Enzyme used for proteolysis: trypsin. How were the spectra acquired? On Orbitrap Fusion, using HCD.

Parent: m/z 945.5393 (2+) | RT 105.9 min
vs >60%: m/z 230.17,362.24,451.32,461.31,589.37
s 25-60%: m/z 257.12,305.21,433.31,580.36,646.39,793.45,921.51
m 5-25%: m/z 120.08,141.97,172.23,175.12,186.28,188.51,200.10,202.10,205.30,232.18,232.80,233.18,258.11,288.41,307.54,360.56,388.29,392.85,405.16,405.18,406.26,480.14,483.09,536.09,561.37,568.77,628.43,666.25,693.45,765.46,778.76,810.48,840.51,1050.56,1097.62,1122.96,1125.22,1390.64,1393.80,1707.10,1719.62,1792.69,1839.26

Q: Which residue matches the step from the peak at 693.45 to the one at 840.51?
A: The gap comes to 147.06. The residue that fits is phenylalanine (F), residue mass 147.07.

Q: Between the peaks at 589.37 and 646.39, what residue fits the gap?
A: With a residue mass of 57.02, glycine (G) matches the gap of 57.02.

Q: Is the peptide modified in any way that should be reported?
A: Yes. Modification(s): a TMTpro tag on the N-terminus and a TMTpro tag on K11.

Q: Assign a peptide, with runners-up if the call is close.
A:
- (+304.21)-GVQGFQEFLEK(+304.21) (prob. 0.99)

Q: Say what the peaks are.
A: 451.32 -> y1 | 580.36 -> y2 | 693.45 -> y3 | 840.51 -> y4 | 1097.62 -> y6 | 362.24 -> b1 | 461.31 -> b2 | 589.37 -> b3 | 646.39 -> b4 | 793.45 -> b5 | 921.51 -> b6 | 1050.56 -> b7 | 433.31 -> a2 | 561.37 -> a3 | 765.46 -> a5 | 258.11 -> internal QE | 405.18 -> internal FQE | 120.08 -> immonium F | 305.21 -> tag ion

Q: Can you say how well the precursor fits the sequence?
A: From the calculated m/z, 945.5345, an error of +5.1 ppm follows.

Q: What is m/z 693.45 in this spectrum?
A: At m/z 693.45: y3, corresponding to the last 3 residues (LEK), charge 1+.